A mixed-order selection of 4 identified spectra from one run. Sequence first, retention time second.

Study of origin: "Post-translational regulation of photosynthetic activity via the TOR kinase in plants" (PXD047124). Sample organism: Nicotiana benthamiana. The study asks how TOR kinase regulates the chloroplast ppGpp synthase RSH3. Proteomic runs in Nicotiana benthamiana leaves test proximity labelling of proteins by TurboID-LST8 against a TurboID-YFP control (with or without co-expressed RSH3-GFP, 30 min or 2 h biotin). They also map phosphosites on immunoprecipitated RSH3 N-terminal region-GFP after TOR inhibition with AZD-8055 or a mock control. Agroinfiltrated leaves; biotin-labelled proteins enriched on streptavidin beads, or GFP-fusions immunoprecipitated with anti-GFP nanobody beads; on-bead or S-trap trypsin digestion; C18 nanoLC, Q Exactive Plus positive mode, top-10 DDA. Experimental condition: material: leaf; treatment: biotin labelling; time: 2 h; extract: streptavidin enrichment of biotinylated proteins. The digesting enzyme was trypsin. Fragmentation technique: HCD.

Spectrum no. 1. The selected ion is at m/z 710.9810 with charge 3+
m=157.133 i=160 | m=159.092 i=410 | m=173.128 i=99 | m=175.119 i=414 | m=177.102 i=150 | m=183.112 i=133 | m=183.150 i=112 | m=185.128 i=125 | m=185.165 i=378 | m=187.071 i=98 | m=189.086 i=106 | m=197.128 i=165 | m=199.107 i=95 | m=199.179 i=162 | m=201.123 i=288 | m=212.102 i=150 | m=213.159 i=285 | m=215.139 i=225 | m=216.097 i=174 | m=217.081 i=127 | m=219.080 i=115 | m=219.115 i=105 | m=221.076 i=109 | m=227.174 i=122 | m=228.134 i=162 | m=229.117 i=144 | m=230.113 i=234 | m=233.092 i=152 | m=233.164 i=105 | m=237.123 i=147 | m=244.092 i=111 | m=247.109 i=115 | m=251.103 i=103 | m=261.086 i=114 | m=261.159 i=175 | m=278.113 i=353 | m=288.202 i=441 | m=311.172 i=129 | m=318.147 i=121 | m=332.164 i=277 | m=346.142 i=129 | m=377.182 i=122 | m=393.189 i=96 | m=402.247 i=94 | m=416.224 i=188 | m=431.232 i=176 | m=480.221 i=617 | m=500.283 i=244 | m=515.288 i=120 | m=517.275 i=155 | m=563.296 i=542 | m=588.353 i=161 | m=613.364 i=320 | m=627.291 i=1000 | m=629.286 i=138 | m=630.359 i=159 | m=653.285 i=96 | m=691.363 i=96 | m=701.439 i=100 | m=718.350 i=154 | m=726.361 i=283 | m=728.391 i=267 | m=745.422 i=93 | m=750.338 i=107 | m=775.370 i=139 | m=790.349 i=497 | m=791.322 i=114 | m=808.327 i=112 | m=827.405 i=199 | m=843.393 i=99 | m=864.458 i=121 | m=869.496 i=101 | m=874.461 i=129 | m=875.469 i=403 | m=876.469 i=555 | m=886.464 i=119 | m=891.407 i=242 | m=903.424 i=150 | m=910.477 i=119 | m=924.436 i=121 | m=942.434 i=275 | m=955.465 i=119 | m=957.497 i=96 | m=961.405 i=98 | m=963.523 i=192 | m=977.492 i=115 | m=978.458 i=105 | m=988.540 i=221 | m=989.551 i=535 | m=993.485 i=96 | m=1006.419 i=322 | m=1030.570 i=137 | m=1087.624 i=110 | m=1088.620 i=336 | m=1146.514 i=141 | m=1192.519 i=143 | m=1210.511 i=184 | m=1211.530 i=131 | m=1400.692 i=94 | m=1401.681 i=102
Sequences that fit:
  YNWTGGEIGFDTYFSM[Oxidation]AR (confidence 99%)
Annotated peaks: y1 +R = 175.119, y3 +M[Oxidation]A = 393.189, y4 +S = 480.221, y5 +F = 627.291, y6 +Y = 790.349, y7 +T = 891.407, y8 +D = 1006.419, y10 +GF = 1210.511, b2 +YN = 278.113, b7 = 808.327, y4-CH4SO = 416.224, y5-CH4SO = 563.296, y7-CH4SO = 827.405, y8-CH4SO = 942.434, y10-CH4SO = 1146.514, y10-H2O = 1192.519, b2-NH3 = 261.086, b9-NH3 = 961.405, internal-TGG = 216.097, internal-GGE = 244.092, Imm-W = 159.092
RT: 42.9 min

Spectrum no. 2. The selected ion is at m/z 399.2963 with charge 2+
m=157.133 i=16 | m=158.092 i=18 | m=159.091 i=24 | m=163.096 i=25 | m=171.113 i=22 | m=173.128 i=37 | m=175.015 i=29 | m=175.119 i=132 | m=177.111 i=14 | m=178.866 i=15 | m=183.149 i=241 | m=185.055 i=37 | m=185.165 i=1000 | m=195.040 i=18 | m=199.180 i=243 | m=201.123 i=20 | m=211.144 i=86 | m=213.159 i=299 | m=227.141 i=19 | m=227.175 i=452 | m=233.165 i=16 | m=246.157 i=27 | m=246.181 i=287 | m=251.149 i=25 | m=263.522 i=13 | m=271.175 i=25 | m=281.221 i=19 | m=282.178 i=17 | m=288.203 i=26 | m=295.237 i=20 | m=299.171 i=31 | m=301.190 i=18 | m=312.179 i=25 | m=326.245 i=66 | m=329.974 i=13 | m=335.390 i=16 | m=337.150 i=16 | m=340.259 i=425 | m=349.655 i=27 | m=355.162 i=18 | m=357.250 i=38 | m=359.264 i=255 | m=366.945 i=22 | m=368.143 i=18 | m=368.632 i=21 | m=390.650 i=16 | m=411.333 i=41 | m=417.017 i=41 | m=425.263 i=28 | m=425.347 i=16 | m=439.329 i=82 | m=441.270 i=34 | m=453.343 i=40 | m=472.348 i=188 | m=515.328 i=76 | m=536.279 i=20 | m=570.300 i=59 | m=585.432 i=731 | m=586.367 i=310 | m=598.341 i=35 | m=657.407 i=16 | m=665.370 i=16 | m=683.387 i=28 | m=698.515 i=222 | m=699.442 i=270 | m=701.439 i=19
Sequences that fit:
  VIIILVK (confidence 98%)
Annotated peaks: y2 +VK = 246.181, y3 +L = 359.264, y4 +I = 472.348, y5 +I = 585.432, y6 +I = 698.515, b2 +VI = 213.159, b3 +I = 326.245, b4 +I = 439.329, a2 = 185.165, a4 = 411.333, internal-II-CO = 199.180, internal-II = 227.175, internal-III = 340.259, internal-IIIL = 453.343
RT: 28.5 min

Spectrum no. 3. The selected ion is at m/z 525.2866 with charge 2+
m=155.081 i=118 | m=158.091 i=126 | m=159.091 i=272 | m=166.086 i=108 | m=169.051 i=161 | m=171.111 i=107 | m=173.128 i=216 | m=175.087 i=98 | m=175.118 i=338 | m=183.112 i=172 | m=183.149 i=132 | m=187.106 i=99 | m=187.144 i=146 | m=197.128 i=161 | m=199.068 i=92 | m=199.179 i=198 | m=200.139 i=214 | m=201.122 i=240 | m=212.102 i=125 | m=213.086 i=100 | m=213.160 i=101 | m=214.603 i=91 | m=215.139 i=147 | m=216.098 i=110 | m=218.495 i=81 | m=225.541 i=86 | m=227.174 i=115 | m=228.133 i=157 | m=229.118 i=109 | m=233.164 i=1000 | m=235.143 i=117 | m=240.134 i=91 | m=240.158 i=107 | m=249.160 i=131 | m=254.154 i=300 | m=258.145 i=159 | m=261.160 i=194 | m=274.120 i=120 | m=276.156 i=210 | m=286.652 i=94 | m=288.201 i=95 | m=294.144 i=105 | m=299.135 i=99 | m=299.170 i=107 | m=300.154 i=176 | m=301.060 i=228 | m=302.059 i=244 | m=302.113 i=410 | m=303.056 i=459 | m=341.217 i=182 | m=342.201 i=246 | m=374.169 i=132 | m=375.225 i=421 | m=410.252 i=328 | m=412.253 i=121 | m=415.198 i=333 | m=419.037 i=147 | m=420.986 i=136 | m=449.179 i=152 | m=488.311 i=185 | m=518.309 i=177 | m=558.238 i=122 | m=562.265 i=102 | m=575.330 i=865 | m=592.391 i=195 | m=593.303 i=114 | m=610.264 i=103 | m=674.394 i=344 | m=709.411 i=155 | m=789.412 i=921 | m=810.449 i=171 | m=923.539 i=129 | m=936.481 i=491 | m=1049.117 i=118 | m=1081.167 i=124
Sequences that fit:
  LFDWIVEK (confidence 95%)
Annotated peaks: y2 +EK = 276.156, y3 +V = 375.225, y4 +I = 488.311, y5 +W = 674.394, y6 +D = 789.412, y7 +F = 936.481, b2 +LF = 261.160, b4 +DW = 562.265, y2-H2O = 258.145, a2 = 233.164, internal-IVE = 342.201, internal-DWI = 415.198, Imm-W = 159.091
RT: 38.5 min

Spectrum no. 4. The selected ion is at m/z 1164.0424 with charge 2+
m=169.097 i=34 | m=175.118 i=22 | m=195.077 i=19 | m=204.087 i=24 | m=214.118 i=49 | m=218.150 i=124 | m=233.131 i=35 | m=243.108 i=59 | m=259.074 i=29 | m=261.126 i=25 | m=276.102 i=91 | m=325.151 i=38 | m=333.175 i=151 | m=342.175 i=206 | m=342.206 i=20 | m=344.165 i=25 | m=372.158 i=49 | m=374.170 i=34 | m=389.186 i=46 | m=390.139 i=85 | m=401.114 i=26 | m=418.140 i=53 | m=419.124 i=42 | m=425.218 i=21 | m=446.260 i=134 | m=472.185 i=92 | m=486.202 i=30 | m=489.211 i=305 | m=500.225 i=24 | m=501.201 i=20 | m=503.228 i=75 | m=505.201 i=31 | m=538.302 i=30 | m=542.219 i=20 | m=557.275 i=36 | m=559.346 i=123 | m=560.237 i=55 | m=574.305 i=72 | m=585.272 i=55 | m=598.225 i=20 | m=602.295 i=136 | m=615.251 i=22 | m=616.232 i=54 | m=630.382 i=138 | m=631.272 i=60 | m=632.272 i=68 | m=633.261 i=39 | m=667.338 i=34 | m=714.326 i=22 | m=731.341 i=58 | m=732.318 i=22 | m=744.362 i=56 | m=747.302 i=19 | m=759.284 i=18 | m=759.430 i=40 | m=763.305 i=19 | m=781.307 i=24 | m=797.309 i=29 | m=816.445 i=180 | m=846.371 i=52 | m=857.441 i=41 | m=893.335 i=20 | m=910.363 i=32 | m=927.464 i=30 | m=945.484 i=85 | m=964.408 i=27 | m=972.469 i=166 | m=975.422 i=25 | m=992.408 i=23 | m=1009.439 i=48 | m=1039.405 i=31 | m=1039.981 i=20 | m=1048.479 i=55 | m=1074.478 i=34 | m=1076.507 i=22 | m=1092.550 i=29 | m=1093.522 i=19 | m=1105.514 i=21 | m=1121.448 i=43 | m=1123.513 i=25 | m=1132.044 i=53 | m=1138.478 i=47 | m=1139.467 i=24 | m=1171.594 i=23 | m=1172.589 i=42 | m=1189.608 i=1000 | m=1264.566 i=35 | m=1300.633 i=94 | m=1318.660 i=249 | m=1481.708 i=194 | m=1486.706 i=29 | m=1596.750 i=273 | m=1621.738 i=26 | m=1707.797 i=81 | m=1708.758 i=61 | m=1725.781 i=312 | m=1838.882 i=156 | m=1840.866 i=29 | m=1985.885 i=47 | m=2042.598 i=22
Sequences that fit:
  VNQM[Oxidation]IEDYEPFEGEALLDAK (confidence 99%)
Annotated peaks: y2 +AK = 218.150, y3 +D = 333.175, y4 +L = 446.260, y5 +L = 559.346, y6 +A = 630.382, y7 +E = 759.430, y8 +G = 816.445, y9 +E = 945.484, y10 +F = 1092.550, y11 +P = 1189.608, y12 +E = 1318.660, y13 +Y = 1481.708, y14 +D = 1596.750, y15 +E = 1725.781, y16 +I = 1838.882, y17 +M[Oxidation] = 1985.885, b2 +VN = 214.118, b3 +Q = 342.175, b4 +M[Oxidation] = 489.211, b5 +I = 602.295, b6 +E = 731.341, b7 +D = 846.371, b8 +Y = 1009.439, b9 +E = 1138.478, y9-H2O = 927.464, y11-H2O = 1171.594, y11-NH3 = 1172.589, y12-H2O = 1300.633, y15-H2O = 1707.797, y15-NH3 = 1708.758, y18-H2O^2+ = 1048.479, y19-H2O^2+ = 1105.514, b3-NH3 = 325.151, b4-NH3 = 472.185, b5-NH3 = 585.272, b6-CH4SO = 667.338, b6-NH3 = 714.326, b8-NH3 = 992.408, b9-CH4SO = 1074.478, b9-NH3 = 1121.448, a5 = 574.305, precursor-CH4SO^2+ = 1132.044, internal-M[Oxidation]I-CO = 233.131, internal-NQ = 243.108, internal-M[Oxidation]I = 261.126, internal-QM[Oxidation] = 276.102, internal-EPF = 374.170, internal-QM[Oxidation]I = 389.186, internal-NQM[Oxidation]I = 503.228, internal-PFEGE = 560.237, internal-PFEGEA = 631.272
RT: 38.8 min